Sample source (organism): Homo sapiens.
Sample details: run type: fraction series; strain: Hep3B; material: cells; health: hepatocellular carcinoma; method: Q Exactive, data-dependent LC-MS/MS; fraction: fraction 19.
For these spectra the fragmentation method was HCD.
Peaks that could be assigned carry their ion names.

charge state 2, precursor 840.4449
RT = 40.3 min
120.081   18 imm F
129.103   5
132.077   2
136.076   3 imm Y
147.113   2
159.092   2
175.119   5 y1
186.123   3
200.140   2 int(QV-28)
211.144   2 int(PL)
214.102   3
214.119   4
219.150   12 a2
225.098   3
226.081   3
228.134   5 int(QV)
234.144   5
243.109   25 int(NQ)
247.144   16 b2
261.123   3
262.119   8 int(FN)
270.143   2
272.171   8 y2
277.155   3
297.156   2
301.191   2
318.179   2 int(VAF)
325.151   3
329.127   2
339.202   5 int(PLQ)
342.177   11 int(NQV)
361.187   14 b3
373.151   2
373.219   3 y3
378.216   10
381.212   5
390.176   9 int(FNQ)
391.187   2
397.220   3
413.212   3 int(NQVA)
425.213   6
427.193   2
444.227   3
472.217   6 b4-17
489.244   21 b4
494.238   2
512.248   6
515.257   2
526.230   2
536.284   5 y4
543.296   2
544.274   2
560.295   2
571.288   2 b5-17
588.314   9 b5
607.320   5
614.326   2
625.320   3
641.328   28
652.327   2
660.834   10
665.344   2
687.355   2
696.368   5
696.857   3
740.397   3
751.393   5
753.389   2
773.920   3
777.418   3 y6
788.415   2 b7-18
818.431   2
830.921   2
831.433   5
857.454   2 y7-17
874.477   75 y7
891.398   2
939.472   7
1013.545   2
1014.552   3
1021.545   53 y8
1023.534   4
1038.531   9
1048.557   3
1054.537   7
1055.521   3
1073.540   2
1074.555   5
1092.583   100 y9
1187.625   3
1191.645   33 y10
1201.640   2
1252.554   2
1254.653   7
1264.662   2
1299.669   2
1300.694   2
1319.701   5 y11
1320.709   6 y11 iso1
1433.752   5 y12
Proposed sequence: VFNQVAFPLQYTPR
Confidence: 0.99
Modified residues: none | Explained intensity: 66% | Protein match: Splicing factor 3B subunit 3 (SF3B3, Q15393) | Protein positions: 773-786 | Taxon: Homo sapiens